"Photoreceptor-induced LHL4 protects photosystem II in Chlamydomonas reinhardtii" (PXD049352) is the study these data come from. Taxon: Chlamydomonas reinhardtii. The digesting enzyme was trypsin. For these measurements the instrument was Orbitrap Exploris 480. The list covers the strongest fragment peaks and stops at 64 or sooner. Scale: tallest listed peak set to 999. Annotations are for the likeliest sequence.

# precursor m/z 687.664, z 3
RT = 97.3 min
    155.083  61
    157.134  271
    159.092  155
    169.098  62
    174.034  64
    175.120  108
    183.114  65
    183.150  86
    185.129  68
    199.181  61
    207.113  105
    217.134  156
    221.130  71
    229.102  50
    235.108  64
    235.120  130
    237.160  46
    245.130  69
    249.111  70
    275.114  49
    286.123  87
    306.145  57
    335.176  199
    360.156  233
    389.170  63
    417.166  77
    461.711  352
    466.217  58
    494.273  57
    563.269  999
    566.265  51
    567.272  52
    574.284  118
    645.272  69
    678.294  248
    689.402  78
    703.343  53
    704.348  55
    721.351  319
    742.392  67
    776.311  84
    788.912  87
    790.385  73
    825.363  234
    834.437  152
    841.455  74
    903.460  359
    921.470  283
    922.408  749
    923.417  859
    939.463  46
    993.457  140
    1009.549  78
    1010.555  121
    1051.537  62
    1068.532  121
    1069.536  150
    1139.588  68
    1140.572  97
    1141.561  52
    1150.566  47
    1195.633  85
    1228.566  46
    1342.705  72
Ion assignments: 169.098 AP internal; 207.113 SF-CO internal; 217.134 PF-CO internal; 229.102 PM internal; 235.108 SF internal; 245.130 PF internal; 286.123 PMG internal; 306.145 TGF internal; 335.176 y3; 360.156 PFD internal; 389.170 TGET internal; 417.166 PMGM internal; 461.711 y8++; 466.217 y4; 563.269 y5; 574.284 b6; 645.272 PFDPMG internal; 678.294 y6; 703.343 b7-H2O; 721.351 b7; 825.363 y7; 834.437 b8; 903.460 b9-H2O; 921.470 b9; 922.408 y8; 923.417 y8 iso1; 993.457 y9; 1068.532 b10; 1069.536 b10 iso1; 1139.588 b11
Best candidate: KTGETGFLSFAPFDPMGMK, probability 99%
Backbone bonds with an ion: 11 of 18
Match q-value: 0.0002
From protein: Chlorophyll a-b binding protein, chloroplastic (CHLRE_12g508750v5, A8IKC8)
Residues: 131-149
Organism: Chlamydomonas reinhardtii
Observed mass: 2059.970 Da
Residues the ladder does not order: K1-G6, G17-K19